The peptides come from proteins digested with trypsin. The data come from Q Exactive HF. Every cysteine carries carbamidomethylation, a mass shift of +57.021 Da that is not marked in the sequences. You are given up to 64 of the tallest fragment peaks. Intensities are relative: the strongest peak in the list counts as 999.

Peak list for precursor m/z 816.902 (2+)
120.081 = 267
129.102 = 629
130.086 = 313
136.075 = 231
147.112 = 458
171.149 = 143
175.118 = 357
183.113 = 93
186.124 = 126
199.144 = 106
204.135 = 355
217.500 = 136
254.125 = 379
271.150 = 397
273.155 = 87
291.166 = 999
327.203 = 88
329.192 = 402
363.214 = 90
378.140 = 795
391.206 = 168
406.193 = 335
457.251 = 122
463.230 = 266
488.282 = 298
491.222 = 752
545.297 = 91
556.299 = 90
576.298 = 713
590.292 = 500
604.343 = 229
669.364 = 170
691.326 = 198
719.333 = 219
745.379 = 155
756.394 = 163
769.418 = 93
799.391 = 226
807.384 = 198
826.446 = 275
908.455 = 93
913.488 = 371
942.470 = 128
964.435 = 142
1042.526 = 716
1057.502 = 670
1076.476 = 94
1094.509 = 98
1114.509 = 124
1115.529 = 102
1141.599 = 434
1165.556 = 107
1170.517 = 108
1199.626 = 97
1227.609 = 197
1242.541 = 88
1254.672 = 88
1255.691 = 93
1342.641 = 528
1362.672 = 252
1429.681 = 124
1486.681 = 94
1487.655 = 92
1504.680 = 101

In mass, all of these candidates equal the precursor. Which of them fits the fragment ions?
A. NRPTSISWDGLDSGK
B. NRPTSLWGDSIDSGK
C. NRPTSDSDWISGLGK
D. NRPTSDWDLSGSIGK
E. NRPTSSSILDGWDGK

The answer is A, NRPTSISWDGLDSGK. A count of matched b and y ions gives 18 for A, 13 for B, 6 for C, 6 for D and 6 for E.

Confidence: 0.99
Explained peaks: 147.112 is y1 | 204.135 is y2 | 291.166 is y3 | 406.193 is y4 | 576.298 is y6 | 691.326 is y7 | 964.435 is y9 | 1362.672 is y13 | 271.150 is b2 | 669.364 is b6 | 756.394 is b7 | 942.470 is b8 | 1057.502 is b9 | 1114.509 is b10 | 1227.609 is b11 | 1342.641 is b12 | 1429.681 is b13 | 1486.681 is b14 | 129.102 is y1-H2O | 130.086 is y1-NH3 | 186.124 is y2-H2O | 273.155 is y3-H2O | 254.125 is b2-NH3 | 463.230 is b8-NH3 2+